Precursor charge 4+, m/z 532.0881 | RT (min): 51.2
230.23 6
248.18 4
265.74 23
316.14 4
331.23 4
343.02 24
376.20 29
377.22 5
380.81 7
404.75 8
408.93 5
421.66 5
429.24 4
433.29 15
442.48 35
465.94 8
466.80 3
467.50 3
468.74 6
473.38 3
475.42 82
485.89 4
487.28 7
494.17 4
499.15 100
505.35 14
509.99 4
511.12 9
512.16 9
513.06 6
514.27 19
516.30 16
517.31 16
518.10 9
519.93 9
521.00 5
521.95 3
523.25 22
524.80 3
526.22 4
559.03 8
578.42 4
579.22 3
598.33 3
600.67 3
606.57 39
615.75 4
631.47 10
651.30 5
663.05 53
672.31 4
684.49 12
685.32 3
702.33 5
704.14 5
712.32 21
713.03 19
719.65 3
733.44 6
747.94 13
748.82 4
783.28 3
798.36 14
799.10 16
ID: [TMT6plex]-K[Acetyl]GATPGK[TMT6plex]ALVATPGK[TMT6plex] 0.99
Modified residues: a TMT 6/10/11-plex tag on the N-terminus, acetylation on K1, a TMT 6/10/11-plex tag on K7 and a TMT 6/10/11-plex tag on K15; Molecular formula: C88[13C]12H172N21[15N]3O25; Precursor mass error: -0.3 ppm; Matched intensity: 57%; Cleavages seen: 7 of 14; Protein match: Nucleolin (NCL, P19338); Residues: 110-124; Observed mass: 2124.323 Da; Residues the ladder does not order: K1-A8
Labelled peaks:
230.23 6 unknown
248.18 4 unknown
265.74 23 y3^2
316.14 4 unknown
331.23 4 unknown
343.02 24 unknown
376.20 29 y1
377.22 5 y1 13C
380.81 7 unknown
404.75 8 unknown
408.93 5 unknown
421.66 5 unknown
429.24 4 unknown
433.29 15 y2
442.48 35 b9^3
465.94 8 unknown
466.80 3 unknown
467.50 3 unknown
468.74 6 unknown
473.38 3 unknown
475.42 82 b10^3
485.89 4 unknown
487.28 7 unknown
494.17 4 unknown
499.15 100 b11^3
505.35 14 unknown
509.99 4 unknown
511.12 9 unknown
512.16 9 unknown
513.06 6 unknown
514.27 19 unknown
516.30 16 unknown
517.31 16 unknown
518.10 9 unknown
519.93 9 unknown
521.00 5 unknown
521.95 3 unknown
523.25 22 unknown
524.80 3 unknown
526.22 4 unknown
559.03 8 unknown
578.42 4 unknown
579.22 3 unknown
598.33 3 unknown
600.67 3 unknown
606.57 39 b8^2
615.75 4 unknown
631.47 10 y4
651.30 5 unknown
663.05 53 b9^2
672.31 4 unknown
684.49 12 y5-18
685.32 3 y5-18 13C
702.33 5 y5
704.14 5 unknown
712.32 21 b10^2
713.03 19 unknown
719.65 3 unknown
733.44 6 unknown
747.94 13 b11^2
748.82 4 unknown
783.28 3 unknown
798.36 14 b12^2
799.10 16 unknown

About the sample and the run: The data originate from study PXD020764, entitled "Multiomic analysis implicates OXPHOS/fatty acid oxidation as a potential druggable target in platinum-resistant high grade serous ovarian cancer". Species sampled: Homo sapiens. Cell lysates digested, acetyl-lysine peptides enriched with an antibody, TMT-10plex labelled with a pooled bridge channel, analysed by LC-MS/MS on an Orbitrap Fusion. Experimental condition: material: cells; health: high grade serous ovarian cancer; extract: acetyl-lysine peptide enrichment (acetylome); multiplexed conditions: cell line pairs (platinum-sensitive and resistant), carboplatin 8 h, 24 h or vehicle, plus bridge channel. Enzyme: trypsin. Note that the data were acquired on Orbitrap Fusion with CID fragmentation. Low-resolution MS/MS; allow 0.5 m/z on fragment masses.